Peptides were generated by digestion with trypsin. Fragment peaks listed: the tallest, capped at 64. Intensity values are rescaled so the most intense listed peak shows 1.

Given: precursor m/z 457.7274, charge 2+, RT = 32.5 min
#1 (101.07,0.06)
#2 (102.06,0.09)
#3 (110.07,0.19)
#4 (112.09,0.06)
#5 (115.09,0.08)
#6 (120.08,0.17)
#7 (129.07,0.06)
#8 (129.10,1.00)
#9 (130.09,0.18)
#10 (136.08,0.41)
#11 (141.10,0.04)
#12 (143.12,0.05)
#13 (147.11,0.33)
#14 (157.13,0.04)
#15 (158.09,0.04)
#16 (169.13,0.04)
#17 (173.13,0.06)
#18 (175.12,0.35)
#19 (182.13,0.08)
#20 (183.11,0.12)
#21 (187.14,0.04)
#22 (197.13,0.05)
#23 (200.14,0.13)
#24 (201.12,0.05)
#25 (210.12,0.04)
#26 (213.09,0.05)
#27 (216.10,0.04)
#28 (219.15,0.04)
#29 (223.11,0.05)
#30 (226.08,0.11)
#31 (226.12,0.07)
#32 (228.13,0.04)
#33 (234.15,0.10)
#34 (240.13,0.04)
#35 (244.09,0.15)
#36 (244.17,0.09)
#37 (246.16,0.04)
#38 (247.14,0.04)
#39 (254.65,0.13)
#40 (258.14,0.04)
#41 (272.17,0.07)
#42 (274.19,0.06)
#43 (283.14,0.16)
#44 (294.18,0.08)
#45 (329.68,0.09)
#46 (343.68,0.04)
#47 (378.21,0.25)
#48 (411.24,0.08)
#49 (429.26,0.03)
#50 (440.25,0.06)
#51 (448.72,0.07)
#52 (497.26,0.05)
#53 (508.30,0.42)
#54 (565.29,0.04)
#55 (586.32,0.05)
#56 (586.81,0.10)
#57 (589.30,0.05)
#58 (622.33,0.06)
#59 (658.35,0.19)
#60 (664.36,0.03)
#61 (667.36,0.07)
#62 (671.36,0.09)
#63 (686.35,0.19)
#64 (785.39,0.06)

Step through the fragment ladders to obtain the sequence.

A precursor at m/z 457.7274 with charge 2+ means a neutral mass of 913.440 Da.

y-ion ladder, read starting at the C-terminus, from H2O plus a proton (19.018):
y1 175.12: +156.10 = R
y2 274.19: +99.07 = V
y3 411.24: +137.05 = H
y4 508.30: +97.06 = P
y5 671.36: +163.06 = Y
Delta mass, final y ion to intact peptide (MH+): 243.09 = a gap that could be D + Q, or E + N, or G + W

That gives [243.09 Da]YPHVR; these steps do not settle the rest.

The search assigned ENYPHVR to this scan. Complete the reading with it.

Gap 243.09 -> EN (243.086)
The peptide's calculated mass is 913.441 Da.

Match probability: 99%
Annotation: a1 = 102.06, imm(H) = 110.07, imm(R-NH3) = 112.09, imm(Y) = 136.08, y1-NH3 = 158.09, y1 = 175.12, a2 = 216.10, b2-H2O = 226.08, b2 = 244.09, y4²⁺ = 254.65, y2 = 274.19, y3 = 411.24, prec-H2O²⁺ = 448.72, y4 = 508.30, y5 = 671.36